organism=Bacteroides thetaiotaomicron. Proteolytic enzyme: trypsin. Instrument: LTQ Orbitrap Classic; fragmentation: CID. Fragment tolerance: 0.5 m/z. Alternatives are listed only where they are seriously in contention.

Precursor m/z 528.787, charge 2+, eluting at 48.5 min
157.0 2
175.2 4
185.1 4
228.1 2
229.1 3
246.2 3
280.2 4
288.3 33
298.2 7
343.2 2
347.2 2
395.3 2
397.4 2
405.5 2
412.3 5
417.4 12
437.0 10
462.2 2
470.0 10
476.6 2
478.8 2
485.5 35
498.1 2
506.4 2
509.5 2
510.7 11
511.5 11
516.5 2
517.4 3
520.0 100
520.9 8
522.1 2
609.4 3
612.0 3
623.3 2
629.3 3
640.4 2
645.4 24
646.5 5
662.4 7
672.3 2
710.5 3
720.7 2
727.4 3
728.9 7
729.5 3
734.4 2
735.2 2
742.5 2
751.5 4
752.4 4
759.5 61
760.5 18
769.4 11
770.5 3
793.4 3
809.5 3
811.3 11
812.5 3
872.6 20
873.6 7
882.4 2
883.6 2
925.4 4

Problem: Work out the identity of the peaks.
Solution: y1 +R (175.2), y2 +L (288.3), y3 +E (417.4), y5 +DL (645.4), y6 +N (759.5), y7 +I (872.6), y7 2+ (437.0), y8 2+ +P (485.5), b2 +SP (185.1), b3 +I (298.2), b4 +N (412.3), b6 +DL (640.4), b7 +E (769.4), y6-NH3 (742.5), b3-H2O (280.2), b4-NH3 (395.3), b6-NH3 (623.3), b7-H2O (751.5), b7-NH3 (752.4), p-H2O 2+ (520.0), y5 M+1 (646.5), y6 M+1 (760.5), b7 M+1 (770.5), y7 M+1 (873.6)

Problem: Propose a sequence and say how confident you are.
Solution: SPINDLELR 99%

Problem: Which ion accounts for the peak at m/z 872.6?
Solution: The peak at m/z 872.6 is assigned to y7, which represents the last 7 residues (INDLELR), charge 1+.

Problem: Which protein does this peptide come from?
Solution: protein adenylyltransferase (KHY35_08230, A0A943DU69), residues 142 to 150.

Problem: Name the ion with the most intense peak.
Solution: That's p-H2O 2+ at m/z 520.0, in other words the whole peptide after loss of water.